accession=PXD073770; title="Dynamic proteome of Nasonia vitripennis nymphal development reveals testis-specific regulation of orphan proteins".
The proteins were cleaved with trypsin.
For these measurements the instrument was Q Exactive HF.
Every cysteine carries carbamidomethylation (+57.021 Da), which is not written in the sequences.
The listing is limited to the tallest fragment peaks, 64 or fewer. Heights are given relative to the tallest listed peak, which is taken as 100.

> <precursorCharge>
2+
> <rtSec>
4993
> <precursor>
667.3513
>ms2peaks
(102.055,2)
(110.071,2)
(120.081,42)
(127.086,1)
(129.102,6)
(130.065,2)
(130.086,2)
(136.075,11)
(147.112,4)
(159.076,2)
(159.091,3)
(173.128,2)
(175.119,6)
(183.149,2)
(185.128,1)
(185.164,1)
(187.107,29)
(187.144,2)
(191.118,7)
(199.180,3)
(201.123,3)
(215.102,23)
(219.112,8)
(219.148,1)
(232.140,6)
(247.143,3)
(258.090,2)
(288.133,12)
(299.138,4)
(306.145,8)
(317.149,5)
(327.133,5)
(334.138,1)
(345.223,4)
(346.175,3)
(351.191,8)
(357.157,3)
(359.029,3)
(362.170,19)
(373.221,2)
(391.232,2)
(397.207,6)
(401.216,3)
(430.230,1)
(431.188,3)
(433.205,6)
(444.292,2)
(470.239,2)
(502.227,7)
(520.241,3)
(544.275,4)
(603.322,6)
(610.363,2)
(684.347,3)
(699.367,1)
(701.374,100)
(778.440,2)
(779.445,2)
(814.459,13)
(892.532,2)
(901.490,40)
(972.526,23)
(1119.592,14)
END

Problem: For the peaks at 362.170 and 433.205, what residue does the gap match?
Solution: Gap 71.035: alanine (A), residue mass 71.037.

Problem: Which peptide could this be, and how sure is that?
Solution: DVFASLPCVLGR (very strong)

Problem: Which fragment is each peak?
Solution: 175.119: y(1), 232.140: y(2), 345.223: y(3), 444.292: y(4), 701.374: y(6), 351.191: y(6)^2+, 814.459: y(7), 901.490: y(8), 972.526: y(9), 1119.592: y(10), 215.102: b(2), 362.170: b(3), 433.205: b(4), 520.241: b(5), 684.347: y(6)-NH3, 502.227: b(5)-H2O, 187.107: a(2), 159.076: int AS, 173.128: int SL-CO, 191.118: int FA-CO, 201.123: int SL, 219.112: int FA, 219.148: int VF-CO, 247.143: int VF, 258.090: int PC, 288.133: int FAS-H2O, 306.145: int FAS, 357.157: int PCV, 470.239: int LPCV, 120.081: imm F

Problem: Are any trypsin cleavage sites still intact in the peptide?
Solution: No missed cleavages.

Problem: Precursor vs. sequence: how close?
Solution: From the calculated m/z, 667.3503, an error of +1.5 ppm follows.